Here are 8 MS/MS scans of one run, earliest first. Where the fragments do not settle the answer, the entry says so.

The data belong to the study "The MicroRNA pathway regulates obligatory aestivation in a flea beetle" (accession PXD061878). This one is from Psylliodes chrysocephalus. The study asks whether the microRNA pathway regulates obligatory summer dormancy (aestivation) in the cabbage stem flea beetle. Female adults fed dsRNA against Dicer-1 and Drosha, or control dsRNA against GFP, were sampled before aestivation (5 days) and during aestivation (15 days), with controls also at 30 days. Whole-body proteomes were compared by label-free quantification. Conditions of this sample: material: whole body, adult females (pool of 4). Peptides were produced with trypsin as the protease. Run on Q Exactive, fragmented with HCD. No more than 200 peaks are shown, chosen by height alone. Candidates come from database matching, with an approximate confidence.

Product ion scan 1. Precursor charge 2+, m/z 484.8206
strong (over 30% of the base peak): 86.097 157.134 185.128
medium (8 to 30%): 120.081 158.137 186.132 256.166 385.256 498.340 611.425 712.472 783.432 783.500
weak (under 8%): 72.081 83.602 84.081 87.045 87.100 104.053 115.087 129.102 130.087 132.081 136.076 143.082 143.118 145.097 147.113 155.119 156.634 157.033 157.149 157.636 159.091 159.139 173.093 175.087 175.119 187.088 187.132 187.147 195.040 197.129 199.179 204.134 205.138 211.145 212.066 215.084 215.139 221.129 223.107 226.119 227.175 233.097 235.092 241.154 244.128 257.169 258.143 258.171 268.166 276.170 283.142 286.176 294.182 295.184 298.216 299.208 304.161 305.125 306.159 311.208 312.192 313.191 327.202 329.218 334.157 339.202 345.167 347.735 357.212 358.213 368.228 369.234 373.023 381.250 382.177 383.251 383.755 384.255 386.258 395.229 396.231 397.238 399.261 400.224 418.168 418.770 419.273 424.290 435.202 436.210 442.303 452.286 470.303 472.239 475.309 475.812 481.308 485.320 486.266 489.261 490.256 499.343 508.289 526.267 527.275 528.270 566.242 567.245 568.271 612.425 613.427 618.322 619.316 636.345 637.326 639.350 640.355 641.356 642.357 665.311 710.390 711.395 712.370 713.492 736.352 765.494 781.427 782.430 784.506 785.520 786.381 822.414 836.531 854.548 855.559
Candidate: LAATLLPIR isolated at M+1 [high]
Ions assigned: 175.12 y1, 385.26 y3, 498.34 y4, 611.43 y5, 712.47 y6, 854.55 y8, 185.13 b2, 256.17 b3, 357.21 b4, 368.23 y3-NH3, 481.31 y4-NH3, 347.74 y6-H2O++, 765.49 y7-H2O, 383.25 y7-H2O++, 836.53 y8-H2O, 418.77 y8-H2O++, 339.20 b4-H2O, 452.29 b5-H2O, 157.13 a2, 329.22 a4, 475.31 p-H2O++, 115.09 int(AA-CO), 143.08 int(AA), 145.10 int(AT-CO), 173.09 int(AT), 197.13 int(TL-H2O), 199.18 int(LL-CO), 211.15 int(LP), 215.14 int(TL), 226.12 int(AAT-H2O), 227.18 int(LL), 244.13 int(AAT), 268.17 int(ATL-H2O), 286.18 int(ATL), 399.26 int(ATLL), 86.10 imm(L/I), 87.10 imm(L/I) iso1, 158.14 a2 iso1, 159.14 a2 iso2, 186.13 b2 iso1, 257.17 b3 iso1, 258.17 b3 iso2, 358.21 b4 iso1, 369.23 y3-NH3 iso1, 383.76 y7-H2O++ iso1, 384.26 y7-H2O++ iso2, 386.26 y3 iso1, 419.27 y8-H2O++ iso1, 475.81 p-H2O++ iso1, 499.34 y4 iso1, 612.43 y5 iso1, 613.43 y5 iso2, 855.56 y8 iso1

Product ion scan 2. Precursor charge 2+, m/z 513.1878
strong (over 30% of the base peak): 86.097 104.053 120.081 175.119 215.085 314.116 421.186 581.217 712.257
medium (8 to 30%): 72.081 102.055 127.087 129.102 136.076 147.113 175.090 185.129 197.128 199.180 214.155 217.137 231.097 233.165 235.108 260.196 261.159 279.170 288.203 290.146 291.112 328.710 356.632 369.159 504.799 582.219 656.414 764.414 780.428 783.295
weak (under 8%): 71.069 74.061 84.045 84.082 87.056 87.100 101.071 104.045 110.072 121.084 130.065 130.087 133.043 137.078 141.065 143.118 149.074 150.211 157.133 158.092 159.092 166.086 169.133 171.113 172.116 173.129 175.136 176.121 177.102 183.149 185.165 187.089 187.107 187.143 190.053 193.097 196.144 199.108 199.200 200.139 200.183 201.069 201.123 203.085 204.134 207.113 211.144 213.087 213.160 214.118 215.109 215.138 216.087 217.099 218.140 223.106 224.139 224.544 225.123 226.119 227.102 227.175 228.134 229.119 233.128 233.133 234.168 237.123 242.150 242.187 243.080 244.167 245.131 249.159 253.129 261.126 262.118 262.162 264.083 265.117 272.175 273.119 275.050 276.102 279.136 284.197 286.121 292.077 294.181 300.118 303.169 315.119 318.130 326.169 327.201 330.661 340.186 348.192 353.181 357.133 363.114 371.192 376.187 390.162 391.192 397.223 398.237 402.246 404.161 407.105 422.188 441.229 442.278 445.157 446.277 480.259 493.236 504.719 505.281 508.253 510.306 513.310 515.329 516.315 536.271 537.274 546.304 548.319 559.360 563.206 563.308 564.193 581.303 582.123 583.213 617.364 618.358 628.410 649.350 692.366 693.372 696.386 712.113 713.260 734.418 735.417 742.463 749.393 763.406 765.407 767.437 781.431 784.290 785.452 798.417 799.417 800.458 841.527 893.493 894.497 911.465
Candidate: C(+39.99)VAMC(+57.02)MDR [medium]
Ions assigned: 175.12 y1, 290.15 y2, 421.19 y3, 581.22 y4, 291.11 y4++, 712.26 y5, 356.63 y5++, 783.30 y6, 243.08 b2, 314.12 b3, 445.16 b4, 158.09 y1-NH3, 273.12 y2-NH3, 404.16 y3-NH3, 563.21 y4-H2O, 564.19 y4-NH3, 215.09 a2, 286.12 a3, 363.11 int(AMC(+57.02)), 407.11 int(C(+57.02)MD), 72.08 imm(V), 104.05 imm(M), 133.04 imm(C(cam)), 176.12 y1 iso1, 216.09 a2 iso1, 315.12 b3 iso1, 357.13 y5++ iso1, 422.19 y3 iso1, 582.22 y4 iso1, 713.26 y5 iso1

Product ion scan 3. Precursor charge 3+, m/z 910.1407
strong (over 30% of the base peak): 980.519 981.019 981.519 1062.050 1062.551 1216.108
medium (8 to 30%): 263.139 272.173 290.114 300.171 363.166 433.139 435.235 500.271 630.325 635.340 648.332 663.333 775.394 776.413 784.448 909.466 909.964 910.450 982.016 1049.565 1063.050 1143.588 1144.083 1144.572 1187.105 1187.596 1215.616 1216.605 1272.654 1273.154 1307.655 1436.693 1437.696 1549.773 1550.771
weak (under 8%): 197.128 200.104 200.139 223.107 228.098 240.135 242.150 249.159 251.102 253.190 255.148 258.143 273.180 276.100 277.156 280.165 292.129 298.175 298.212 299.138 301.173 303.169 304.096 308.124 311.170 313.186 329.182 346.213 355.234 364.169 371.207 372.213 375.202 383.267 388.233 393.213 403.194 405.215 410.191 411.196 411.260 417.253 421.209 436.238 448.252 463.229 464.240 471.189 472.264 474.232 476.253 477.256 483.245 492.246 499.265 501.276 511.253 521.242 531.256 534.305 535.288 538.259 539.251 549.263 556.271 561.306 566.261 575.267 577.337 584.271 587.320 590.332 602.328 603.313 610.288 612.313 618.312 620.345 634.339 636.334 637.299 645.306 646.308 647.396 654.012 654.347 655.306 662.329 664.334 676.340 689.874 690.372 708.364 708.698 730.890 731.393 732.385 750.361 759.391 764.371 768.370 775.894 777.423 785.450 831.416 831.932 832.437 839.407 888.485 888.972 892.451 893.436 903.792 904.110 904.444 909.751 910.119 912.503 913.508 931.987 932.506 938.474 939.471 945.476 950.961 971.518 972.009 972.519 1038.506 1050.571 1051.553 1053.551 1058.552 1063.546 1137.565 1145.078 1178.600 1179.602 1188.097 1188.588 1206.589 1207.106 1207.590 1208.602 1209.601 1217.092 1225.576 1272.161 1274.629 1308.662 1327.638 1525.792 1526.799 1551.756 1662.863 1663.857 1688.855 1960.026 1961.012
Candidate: LALGSYYPSLIIEEEHQHLVYPR isolated at M+1 [high]
Ions assigned: 272.17 y2, 435.24 y3, 534.31 y4, 647.40 y5, 784.45 y6, 912.50 y7, 1049.57 y8, 1178.60 y9, 1307.66 y10, 1436.69 y11, 1549.77 y12, 775.39 y12++, 1662.86 y13, 831.93 y13++, 888.49 y14++, 931.99 y15++, 1960.03 y16, 980.52 y16++, 1062.05 y17++, 1143.59 y18++, 1187.11 y19++, 1215.62 y20++, 1272.16 y21++, 298.21 b3, 355.23 b4, 255.15 y2-NH3, 448.25 y7-NH3++, 971.52 y16-H2O++, 972.01 y16-NH3++, 1053.55 y17-NH3++, 1206.59 y20-H2O++, 1207.11 y20-NH3++, 587.32 b6-H2O, 903.79 p-H2O+++, 223.11 int(SY-CO), 242.15 int(ALG), 251.10 int(SY), 263.14 int(VY), 280.17 int(PSL-H2O), 290.11 int(GSY-H2O), 298.18 int(PSL), 308.12 int(GSY), 329.18 int(ALGS), 411.26 int(PSLI), 421.21 int(LGSY), 471.19 int(GSYY), 273.18 y2 iso1, 436.24 y3 iso1, 775.89 y12++ iso1, 785.45 y6 iso1, 832.44 y13++ iso1, 913.51 y7 iso1, 972.52 y16-NH3++ iso1, 981.02 y16++ iso1, 981.52 y16++ iso2, 982.02 y16++ iso3, 1050.57 y8 iso1, 1062.55 y17++ iso1, 1063.05 y17++ iso2, 1063.55 y17++ iso3, 1144.08 y18++ iso1, 1179.60 y9 iso1, 1216.11 y20++ iso1, 1216.61 y20++ iso2, 1272.65 y21++ iso1, 1273.15 y21++ iso2, 1308.66 y10 iso1, 1437.70 y11 iso1, 1550.77 y12 iso1, 1663.86 y13 iso1

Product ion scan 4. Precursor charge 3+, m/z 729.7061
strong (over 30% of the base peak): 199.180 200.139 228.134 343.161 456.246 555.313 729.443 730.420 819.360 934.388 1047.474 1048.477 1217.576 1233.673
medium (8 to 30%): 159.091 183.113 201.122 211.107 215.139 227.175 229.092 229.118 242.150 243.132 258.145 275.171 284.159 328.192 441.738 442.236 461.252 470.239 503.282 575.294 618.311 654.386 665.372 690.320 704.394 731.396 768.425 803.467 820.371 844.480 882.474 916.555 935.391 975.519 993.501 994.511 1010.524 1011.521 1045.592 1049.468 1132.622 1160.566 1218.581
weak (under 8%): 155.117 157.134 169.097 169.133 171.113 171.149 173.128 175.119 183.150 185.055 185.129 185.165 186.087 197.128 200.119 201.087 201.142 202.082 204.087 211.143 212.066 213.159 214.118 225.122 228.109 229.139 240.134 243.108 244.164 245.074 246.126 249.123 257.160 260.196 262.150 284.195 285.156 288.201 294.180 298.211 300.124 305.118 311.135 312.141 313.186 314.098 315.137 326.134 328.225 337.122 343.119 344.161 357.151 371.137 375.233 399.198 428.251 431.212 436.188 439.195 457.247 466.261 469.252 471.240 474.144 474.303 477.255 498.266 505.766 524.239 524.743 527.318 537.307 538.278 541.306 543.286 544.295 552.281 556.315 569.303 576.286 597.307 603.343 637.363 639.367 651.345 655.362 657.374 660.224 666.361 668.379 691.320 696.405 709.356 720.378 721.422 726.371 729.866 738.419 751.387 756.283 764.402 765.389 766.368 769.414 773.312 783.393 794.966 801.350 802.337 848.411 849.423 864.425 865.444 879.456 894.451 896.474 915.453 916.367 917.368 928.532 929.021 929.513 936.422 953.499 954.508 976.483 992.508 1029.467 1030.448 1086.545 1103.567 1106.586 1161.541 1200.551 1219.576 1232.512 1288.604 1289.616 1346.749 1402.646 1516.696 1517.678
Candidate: NLDIVINNAGILDEDNWQK isolated at M+3 [high]
Ions assigned: 275.17 y2, 461.25 y3, 575.29 y4, 690.32 y5, 819.36 y6, 934.39 y7, 1047.47 y8, 524.24 y8++, 1160.57 y9, 1217.58 y10, 1288.60 y11, 1402.65 y12, 1516.70 y13, 228.13 b2, 343.16 b3, 456.25 b4, 555.31 b5, 896.47 b8, 257.16 y2-H2O, 258.15 y2-NH3, 801.35 y6-H2O, 802.34 y6-NH3, 917.37 y7-NH3, 1029.47 y8-H2O, 1030.45 y8-NH3, 1200.55 y10-NH3, 211.11 b2-NH3, 326.13 b3-NH3, 537.31 b5-H2O, 879.46 b8-NH3, 1233.67 b12-NH3, 200.14 a2, 428.25 a4, 527.32 a5, 171.11 int(GI), 185.17 int(IV-CO), 186.09 int(NA), 199.18 int(IL-CO), 201.12 int(LD-CO), 213.16 int(IV), 227.18 int(IL), 229.09 int(NN), 229.12 int(LD), 242.15 int(AGI), 243.11 int(NAG), 284.20 int(GIL), 357.15 int(NNAG), 474.14 int(DEDN), 159.09 imm(W), 201.14 a2 iso1, 229.14 b2 iso1, 457.25 b4 iso1, 524.74 y8++ iso1, 556.32 b5 iso1, 691.32 y5 iso1, 820.37 y6 iso1, 935.39 y7 iso1, 1048.48 y8 iso1, 1218.58 y10 iso1, 1219.58 y10 iso2, 1289.62 y11 iso1

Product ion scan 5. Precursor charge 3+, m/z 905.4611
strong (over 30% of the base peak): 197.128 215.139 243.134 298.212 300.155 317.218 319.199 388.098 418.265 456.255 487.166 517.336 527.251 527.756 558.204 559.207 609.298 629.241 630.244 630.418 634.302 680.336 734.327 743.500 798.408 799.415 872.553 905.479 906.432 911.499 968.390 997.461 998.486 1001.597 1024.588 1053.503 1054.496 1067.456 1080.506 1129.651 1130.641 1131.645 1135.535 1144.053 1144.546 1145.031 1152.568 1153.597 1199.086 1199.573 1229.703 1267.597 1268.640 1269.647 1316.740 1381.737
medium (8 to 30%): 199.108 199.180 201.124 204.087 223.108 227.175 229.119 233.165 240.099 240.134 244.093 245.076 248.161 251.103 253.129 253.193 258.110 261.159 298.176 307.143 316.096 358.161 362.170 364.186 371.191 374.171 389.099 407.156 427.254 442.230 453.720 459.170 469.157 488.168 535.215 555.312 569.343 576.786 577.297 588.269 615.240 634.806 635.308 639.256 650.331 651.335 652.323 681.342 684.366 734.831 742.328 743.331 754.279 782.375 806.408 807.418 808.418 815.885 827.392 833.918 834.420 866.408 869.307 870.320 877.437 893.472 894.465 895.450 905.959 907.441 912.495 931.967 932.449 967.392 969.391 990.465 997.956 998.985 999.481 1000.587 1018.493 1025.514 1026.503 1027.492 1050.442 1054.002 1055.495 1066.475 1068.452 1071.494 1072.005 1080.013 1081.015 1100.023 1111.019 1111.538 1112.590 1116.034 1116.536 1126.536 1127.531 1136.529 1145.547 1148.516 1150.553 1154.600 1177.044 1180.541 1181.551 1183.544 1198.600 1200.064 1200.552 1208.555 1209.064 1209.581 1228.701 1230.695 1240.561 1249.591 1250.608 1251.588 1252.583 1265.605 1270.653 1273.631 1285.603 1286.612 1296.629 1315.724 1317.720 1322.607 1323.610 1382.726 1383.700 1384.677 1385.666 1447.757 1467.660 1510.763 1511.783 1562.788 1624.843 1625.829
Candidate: ASIHAEAPEFVDMSVEQ(+0.98)EILVTGIK [high]
Ions assigned: 317.22 y3, 418.27 y4, 517.34 y5, 630.42 y6, 743.50 y7, 872.55 y8, 1001.60 y9, 1130.64 y10, 1229.70 y11, 1316.74 y12, 1447.76 y13, 1562.79 y14, 609.30 b6, 680.34 b7, 453.72 b9++, 1053.50 b10, 527.25 b10++, 1152.57 b11, 576.79 b11++, 1267.60 b12, 634.30 b12++, 1199.57 b22++, 201.12 y4-NH3++, 1249.59 b12-H2O, 1467.66 b14-H2O, 734.33 b14-H2O++, 358.16 int(VEQ(+0.98)), 362.17 int(FVD), 374.17 int(PEF), 588.27 int(PEFVD), 527.76 b10++ iso1, 634.81 b12++ iso1, 635.31 b12++ iso2, 681.34 b7 iso1, 734.83 b14-H2O++ iso1, 1131.65 y10 iso1, 1200.06 b22++ iso1

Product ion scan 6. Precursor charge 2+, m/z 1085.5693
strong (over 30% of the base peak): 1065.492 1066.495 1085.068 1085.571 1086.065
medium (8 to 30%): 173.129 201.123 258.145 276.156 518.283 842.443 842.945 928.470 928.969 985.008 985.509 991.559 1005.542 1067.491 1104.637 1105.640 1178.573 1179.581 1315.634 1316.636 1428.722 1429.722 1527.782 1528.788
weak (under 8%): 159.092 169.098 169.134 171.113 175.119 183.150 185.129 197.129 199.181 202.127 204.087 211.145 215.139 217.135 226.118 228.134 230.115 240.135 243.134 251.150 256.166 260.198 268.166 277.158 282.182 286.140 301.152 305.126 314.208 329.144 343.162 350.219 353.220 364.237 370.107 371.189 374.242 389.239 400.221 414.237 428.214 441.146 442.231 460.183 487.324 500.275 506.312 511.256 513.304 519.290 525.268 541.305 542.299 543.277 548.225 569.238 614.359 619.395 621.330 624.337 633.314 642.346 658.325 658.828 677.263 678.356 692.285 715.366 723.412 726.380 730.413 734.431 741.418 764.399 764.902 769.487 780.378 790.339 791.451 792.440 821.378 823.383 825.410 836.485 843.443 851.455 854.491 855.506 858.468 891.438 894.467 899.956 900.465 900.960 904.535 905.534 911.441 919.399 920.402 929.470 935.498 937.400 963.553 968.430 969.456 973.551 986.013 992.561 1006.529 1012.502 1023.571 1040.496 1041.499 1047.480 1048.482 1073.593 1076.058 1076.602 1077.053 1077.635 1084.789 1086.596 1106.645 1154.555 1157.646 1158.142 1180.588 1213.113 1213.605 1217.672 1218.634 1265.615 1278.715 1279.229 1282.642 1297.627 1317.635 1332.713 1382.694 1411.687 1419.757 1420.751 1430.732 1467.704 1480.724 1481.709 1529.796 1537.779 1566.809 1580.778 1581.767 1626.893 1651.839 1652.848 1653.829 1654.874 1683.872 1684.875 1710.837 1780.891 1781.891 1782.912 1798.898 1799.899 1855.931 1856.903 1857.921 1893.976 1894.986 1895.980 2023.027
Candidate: SIIGN(+0.98)GVVIHLPGMFDEIEK isolated at M+1 [fairly high]
Ions assigned: 276.16 y2, 389.24 y3, 518.28 y4, 633.31 y5, 780.38 y6, 968.43 y8, 1065.49 y9, 1178.57 y10, 1315.63 y11, 658.33 y11++, 1428.72 y12, 1527.78 y13, 764.40 y13++, 1683.87 y15, 842.44 y15++, 1798.90 y16, 899.96 y16++, 1855.93 y17, 928.47 y17++, 985.01 y18++, 201.12 b2, 314.21 b3, 543.28 b6, 642.35 b7, 741.42 b8, 854.49 b9, 991.56 b10, 1104.64 b11, 1651.84 b16, 1780.89 b17, 1893.98 b18, 2023.03 b19, 258.15 y2-H2O, 500.28 y4-H2O, 1047.48 y9-H2O, 1297.63 y11-H2O, 1411.69 y12-NH3, 891.44 y16-NH3++, 353.22 b4-H2O, 525.27 b6-H2O, 624.34 b7-H2O, 723.41 b8-H2O, 836.49 b9-H2O, 973.55 b10-H2O, 173.13 a2, 1076.06 p-H2O++, 1085.07 p++, 171.11 int(IG), 183.15 int(LP-CO), 211.15 int(LP), 215.14 int(EI-CO), 243.13 int(EI), 251.15 int(IH), 256.17 int(GVV), 268.17 int(LPG), 286.14 int(IGN(+0.98)), 329.14 int(GN(+0.98)GV), 343.16 int(IGN(+0.98)G), 350.22 int(VIH), 364.24 int(IHL), 677.26 int(PGMFDE), 202.13 b2 iso1, 277.16 y2 iso1, 519.29 y4 iso1, 658.83 y11++ iso1, 764.90 y13++ iso1, 842.95 y15++ iso1, 843.44 y15++ iso2, 900.47 y16++ iso1, 900.96 y16++ iso2, 928.97 y17++ iso1, 929.47 y17++ iso2, 985.51 y18++ iso1, 986.01 y18++ iso2, 992.56 b10 iso1, 1048.48 y9-H2O iso1, 1066.50 y9 iso1, 1067.49 y9 iso2, 1085.57 p++ iso1, 1086.07 p++ iso2, 1105.64 b11 iso1, 1106.65 b11 iso2, 1179.58 y10 iso1, 1180.59 y10 iso2, 1316.64 y11 iso1, 1317.64 y11 iso2, 1429.72 y12 iso1, 1430.73 y12 iso2, 1528.79 y13 iso1, 1529.80 y13 iso2, 1652.85 b16 iso1, 1684.88 y15 iso1, 1781.89 b17 iso1, 1799.90 y16 iso1, 1894.99 b18 iso1, 1895.98 b18 iso2

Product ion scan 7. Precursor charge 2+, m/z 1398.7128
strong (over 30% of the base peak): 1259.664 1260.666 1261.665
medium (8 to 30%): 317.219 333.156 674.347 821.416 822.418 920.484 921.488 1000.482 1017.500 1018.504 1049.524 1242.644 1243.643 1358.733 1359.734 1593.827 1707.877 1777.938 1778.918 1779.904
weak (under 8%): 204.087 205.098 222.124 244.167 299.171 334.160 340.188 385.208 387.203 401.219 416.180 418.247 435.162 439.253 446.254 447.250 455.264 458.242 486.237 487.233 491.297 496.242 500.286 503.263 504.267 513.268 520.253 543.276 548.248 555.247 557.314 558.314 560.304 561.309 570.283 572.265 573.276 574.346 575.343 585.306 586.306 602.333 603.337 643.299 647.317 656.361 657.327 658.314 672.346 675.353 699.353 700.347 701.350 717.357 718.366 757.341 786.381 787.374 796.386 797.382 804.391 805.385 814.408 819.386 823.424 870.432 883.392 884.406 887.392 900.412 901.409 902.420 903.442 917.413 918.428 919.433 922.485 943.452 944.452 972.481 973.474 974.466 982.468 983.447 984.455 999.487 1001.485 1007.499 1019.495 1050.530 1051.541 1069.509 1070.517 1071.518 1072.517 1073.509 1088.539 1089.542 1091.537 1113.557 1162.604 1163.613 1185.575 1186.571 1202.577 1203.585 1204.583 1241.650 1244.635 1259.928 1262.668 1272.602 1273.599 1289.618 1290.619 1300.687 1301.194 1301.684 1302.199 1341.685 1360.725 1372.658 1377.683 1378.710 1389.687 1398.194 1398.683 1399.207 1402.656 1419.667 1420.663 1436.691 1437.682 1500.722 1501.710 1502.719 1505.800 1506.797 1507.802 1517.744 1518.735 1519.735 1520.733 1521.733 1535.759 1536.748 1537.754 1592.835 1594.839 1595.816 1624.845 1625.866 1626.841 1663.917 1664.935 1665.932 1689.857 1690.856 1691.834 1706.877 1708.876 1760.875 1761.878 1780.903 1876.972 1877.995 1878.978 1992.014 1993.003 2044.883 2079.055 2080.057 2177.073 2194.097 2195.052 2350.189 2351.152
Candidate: FGQLGVDSNVAN(+0.98)SFVPLEVFNNEGLK isolated at M+1 [low] or FGQLGVDSNVANSFVPLEVFNNEGLK isolated at M+2 [very low]
The extra dalton could be deamidation or an isotope peak.
Ions assigned (best match): 317.22 y3, 560.30 y5, 674.35 y6, 821.42 y7, 920.48 y8, 1049.52 y9, 1162.60 y10, 1259.66 y11, 1358.73 y12, 1505.80 y13, 1592.84 y14, 1707.88 y15, 1778.92 y16, 1992.01 y18, 2079.06 y19, 205.10 b2, 333.16 b3, 503.26 b5, 602.33 b6, 717.36 b7, 804.39 b8, 918.43 b9, 1017.50 b10, 1088.54 b11, 1437.68 b14, 1536.75 b15, 543.28 y5-NH3, 657.33 y6-NH3, 1241.65 y11-H2O, 1242.64 y11-NH3, 1689.86 y15-H2O, 1760.88 y16-H2O, 1761.88 y16-NH3, 486.24 b5-NH3, 585.31 b6-NH3, 699.35 b7-H2O, 786.38 b8-H2O, 900.41 b9-H2O, 901.41 b9-NH3, 999.49 b10-H2O, 1000.48 b10-NH3, 1070.52 b11-H2O, 1071.52 b11-NH3, 1272.60 b13-H2O, 1419.67 b14-H2O, 1518.74 b15-H2O, 1389.69 p-NH3++, 1398.19 p++, 299.17 int(GQL), 340.19 int(PLE), 385.21 int(LGVD), 416.18 int(VDSN), 439.25 int(VPLE), 334.16 b3 iso1, 504.27 b5 iso1, 561.31 y5 iso1, 586.31 b6-NH3 iso1, 603.34 b6 iso1, 675.35 y6 iso1, 718.37 b7 iso1, 822.42 y7 iso1, 823.42 y7 iso2, 902.42 b9-NH3 iso1, 919.43 b9 iso1, 921.49 y8 iso1, 922.49 y8 iso2, 1001.49 b10-NH3 iso1, 1018.50 b10 iso1, 1050.53 y9 iso1, 1051.54 y9 iso2, 1072.52 b11-NH3 iso1, 1089.54 b11 iso1, 1163.61 y10 iso1, 1243.64 y11-NH3 iso1, 1260.67 y11 iso1, 1261.67 y11 iso2, 1262.67 y11 iso3, 1273.60 b13-H2O iso1, 1359.73 y12 iso1, 1420.66 b14-H2O iso1, 1506.80 y13 iso1, 1507.80 y13 iso2, 1519.74 b15-H2O iso1, 1520.73 b15-H2O iso2, 1521.73 b15-H2O iso3, 1537.75 b15 iso1, 1593.83 y14 iso1, 1594.84 y14 iso2, 1690.86 y15-H2O iso1, 1708.88 y15 iso1, 1993.00 y18 iso1, 2080.06 y19 iso1

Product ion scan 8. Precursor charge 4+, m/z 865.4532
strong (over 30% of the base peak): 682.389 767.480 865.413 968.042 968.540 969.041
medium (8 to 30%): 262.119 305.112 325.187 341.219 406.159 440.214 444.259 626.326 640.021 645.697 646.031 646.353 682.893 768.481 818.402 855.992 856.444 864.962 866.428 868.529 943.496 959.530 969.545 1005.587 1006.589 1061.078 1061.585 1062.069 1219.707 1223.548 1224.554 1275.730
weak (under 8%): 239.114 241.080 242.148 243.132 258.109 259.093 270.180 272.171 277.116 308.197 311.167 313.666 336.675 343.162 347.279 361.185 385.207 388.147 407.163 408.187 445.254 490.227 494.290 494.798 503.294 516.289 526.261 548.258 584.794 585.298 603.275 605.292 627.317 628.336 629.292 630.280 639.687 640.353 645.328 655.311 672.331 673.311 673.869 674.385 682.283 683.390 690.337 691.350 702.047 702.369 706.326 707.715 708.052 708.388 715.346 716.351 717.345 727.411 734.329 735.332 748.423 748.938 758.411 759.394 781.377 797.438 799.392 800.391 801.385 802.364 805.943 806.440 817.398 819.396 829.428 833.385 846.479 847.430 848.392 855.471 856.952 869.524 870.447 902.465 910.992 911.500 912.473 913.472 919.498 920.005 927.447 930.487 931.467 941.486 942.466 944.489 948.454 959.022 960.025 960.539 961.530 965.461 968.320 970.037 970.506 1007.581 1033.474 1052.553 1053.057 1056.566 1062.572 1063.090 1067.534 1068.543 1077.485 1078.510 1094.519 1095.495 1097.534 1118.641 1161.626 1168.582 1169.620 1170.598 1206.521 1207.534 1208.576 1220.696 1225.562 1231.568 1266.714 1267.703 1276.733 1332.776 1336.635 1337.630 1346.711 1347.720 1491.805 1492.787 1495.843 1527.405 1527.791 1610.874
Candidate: FNVESLQFEEIWPQVDYLTIHTPLIPATR isolated at M+2 [high]
Ions assigned: 444.26 y4, 767.48 y7, 868.53 y8, 1005.59 y9, 503.29 y9++, 1118.64 y10, 1219.71 y11, 1332.78 y12, 1495.84 y13, 748.42 y13++, 1610.87 y14, 805.94 y14++, 855.47 y15++, 919.50 y16++, 968.04 y17++, 645.70 y17+++, 1061.08 y18++, 707.72 y18+++, 262.12 b2, 361.19 b3, 490.23 b4, 690.34 b6, 818.40 b7, 965.46 b8, 1094.52 b9, 1223.55 b10, 1336.64 b11, 494.29 y9-H2O++, 797.44 y14-NH3++, 846.48 y15-H2O++, 910.99 y16-NH3++, 959.02 y17-H2O++, 959.53 y17-NH3++, 1052.55 y18-NH3++, 672.33 b6-H2O, 673.31 b6-NH3, 801.39 b7-NH3, 948.45 b8-NH3, 1077.49 b9-NH3, 1206.52 b10-NH3, 239.11 int(HT), 241.08 int(EE-H2O), 242.15 int(LQ), 243.13 int(EI), 259.09 int(EE), 277.12 int(FE), 325.19 int(PQV), 343.16 int(NVE), 388.15 int(FEE-H2O), 406.16 int(FEE), 440.21 int(PQVD), 526.26 int(EIWP), 603.28 int(PQVDY), 407.16 int(FEE) iso1, 646.03 y17+++ iso1, 708.05 y18+++ iso1, 708.39 y18+++ iso2, 768.48 y7 iso1, 806.44 y14++ iso1, 911.50 y16-NH3++ iso1, 920.01 y16++ iso1, 960.03 y17-NH3++ iso1, 968.54 y17++ iso1, 969.04 y17++ iso2, 969.55 y17++ iso3, 1006.59 y9 iso1, 1053.06 y18-NH3++ iso1, 1061.59 y18++ iso1, 1207.53 b10-NH3 iso1, 1224.55 b10 iso1, 1225.56 b10 iso2, 1337.63 b11 iso1